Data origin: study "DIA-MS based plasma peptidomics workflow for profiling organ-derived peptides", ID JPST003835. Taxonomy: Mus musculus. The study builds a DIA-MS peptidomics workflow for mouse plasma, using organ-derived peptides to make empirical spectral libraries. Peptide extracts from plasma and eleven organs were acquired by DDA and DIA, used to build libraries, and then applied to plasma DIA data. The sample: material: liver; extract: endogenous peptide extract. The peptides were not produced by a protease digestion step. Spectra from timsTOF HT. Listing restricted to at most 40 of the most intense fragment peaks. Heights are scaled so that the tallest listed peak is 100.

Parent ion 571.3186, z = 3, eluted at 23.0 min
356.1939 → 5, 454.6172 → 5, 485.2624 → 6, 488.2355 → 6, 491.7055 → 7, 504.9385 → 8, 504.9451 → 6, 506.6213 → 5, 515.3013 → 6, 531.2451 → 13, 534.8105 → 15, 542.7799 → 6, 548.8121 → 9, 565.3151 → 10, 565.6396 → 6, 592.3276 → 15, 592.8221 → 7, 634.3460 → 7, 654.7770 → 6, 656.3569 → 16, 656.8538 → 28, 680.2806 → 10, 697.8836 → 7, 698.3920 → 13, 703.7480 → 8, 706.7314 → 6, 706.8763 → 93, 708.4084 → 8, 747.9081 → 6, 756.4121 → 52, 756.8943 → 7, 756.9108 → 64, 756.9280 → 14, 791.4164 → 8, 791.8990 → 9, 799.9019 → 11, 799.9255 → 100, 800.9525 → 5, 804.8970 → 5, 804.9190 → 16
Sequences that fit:
#1 LSVTQDPARKKPWW (99%)
Formula: C80H122N22O20; Calculated monoisotopic mass: 1710.9206 Da; Error: +7.8 ppm; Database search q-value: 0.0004; Protein match: 3-hydroxyanthranilate 3,4-dioxygenase (Haao, Q78JT3); Taxon: Mus musculus; Neutral mass: 1710.934 Da
Matched peaks:
y13^2: 799.9255
y11^2: 706.8763
y12^2 iso1: 756.9108
y12^2: 756.4121
y10^2: 656.3569
y8^2: 534.8105
y9^2: 592.3276
precursor-H2O^3: 565.3151
b10^2: 548.8121
y13-NH3^2: 791.4164
y11-H2O^2: 697.8836
y3: 488.2355
precursor-NH3^3: 565.6396
y12-NH3^2: 747.9081